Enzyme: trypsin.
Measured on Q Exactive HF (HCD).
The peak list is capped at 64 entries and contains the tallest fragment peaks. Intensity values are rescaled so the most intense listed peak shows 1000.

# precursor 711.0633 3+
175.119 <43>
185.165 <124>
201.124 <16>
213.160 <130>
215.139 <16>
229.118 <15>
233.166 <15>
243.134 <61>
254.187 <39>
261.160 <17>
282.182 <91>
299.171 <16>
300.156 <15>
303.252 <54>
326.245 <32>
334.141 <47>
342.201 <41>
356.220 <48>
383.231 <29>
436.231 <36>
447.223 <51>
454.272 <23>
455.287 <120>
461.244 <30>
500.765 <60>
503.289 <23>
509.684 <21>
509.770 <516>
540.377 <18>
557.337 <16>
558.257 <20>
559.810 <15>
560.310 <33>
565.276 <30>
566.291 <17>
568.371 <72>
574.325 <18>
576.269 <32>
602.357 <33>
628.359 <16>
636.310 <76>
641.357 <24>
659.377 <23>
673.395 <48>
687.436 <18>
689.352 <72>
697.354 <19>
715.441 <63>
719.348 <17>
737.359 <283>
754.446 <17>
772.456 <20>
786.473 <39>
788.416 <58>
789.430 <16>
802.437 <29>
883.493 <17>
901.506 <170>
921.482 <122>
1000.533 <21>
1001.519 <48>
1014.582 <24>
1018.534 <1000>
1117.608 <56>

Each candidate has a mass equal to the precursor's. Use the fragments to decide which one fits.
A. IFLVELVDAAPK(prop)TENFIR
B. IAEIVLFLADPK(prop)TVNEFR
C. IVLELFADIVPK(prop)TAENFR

C

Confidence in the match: 0.90
Ions assigned:
mz,ion
175.119,y1
185.165,a2
201.124,int DI-CO
213.160,b2
215.139,int LE-CO
229.118,int DI
233.166,int LF-CO
243.134,int LE
254.187,int PK(prop)-CO
261.160,int LF
282.182,int PK(prop)
300.156,int ADI
326.245,b3
334.141,int FAD
342.201,int VLE
356.220,int LEL
383.231,int PK(prop)T
436.231,y3
447.223,int LFAD
455.287,b4
461.244,y7(2+)
500.765,y8-H2O(2+)
503.289,int LELF
509.770,y8(2+)
540.377,a5
565.276,y4
568.371,b5
636.310,y5
697.354,int PK(prop)TAEN
715.441,b6
719.348,y6-H2O
737.359,y6
786.473,b7
883.493,b8-H2O
901.506,b8
921.482,y7
1014.582,b9
1018.534,y8
1117.608,y9